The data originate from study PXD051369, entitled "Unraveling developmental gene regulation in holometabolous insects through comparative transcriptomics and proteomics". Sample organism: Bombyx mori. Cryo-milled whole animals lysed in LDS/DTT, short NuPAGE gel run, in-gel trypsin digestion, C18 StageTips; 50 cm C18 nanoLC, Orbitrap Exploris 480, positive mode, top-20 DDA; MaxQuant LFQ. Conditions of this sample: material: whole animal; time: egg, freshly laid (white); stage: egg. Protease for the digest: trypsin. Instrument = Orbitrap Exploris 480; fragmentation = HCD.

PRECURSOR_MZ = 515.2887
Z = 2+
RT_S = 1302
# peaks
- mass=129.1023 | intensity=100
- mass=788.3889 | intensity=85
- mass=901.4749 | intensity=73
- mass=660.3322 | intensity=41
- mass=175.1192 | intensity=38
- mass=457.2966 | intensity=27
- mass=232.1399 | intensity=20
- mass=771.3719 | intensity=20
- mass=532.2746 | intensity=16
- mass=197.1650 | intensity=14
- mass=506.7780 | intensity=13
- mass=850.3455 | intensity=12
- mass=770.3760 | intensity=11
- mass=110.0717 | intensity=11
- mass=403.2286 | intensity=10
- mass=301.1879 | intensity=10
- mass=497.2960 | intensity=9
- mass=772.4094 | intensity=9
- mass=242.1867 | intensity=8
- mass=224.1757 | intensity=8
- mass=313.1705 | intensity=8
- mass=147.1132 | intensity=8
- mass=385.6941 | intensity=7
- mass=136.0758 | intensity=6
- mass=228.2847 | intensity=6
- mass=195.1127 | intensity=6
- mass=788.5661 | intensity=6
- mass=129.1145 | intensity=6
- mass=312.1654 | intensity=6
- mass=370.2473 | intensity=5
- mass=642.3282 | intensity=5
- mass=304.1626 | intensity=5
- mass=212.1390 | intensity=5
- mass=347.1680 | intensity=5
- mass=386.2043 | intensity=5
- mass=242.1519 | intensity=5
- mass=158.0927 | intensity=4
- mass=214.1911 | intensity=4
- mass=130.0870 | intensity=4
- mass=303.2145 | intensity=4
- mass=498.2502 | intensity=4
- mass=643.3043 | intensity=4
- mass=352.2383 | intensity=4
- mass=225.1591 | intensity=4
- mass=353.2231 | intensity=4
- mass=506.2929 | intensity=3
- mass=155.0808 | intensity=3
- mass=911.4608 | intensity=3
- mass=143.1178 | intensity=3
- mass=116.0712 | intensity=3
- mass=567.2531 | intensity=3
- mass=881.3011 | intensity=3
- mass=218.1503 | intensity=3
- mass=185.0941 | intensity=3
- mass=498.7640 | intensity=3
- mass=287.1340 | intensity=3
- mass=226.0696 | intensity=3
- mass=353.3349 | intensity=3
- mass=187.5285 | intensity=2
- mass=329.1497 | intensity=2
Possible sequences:
* KLQQEVER, 99%
Chemical formula: C43H76N14O15; Calculated mass: 1028.5615 Da; Cleavages seen: 7 of 7; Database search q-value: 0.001; Order not fixed by the main ion series: none
Labelled peaks:
175.1192  y1 +R
304.1626  y2 +E
403.2286  y3 +V
532.2746  y4 +E
660.3322  y5 +Q
788.3889  y6 +Q
901.4749  y7 +L
242.1867  b2 +KL
370.2473  b3 +Q
158.0927  y1-17
287.1340  y2-17
386.2043  y3-17
642.3282  y5-18
643.3043  y5-17
770.3760  y6-18
771.3719  y6-17
385.6941  y6-18^2
224.1757  b2-18
225.1591  b2-17
352.2383  b3-18
353.2231  b3-17
214.1911  a2
506.7780  precursor-17^2
242.1519  int LQ
129.1145  imm(R)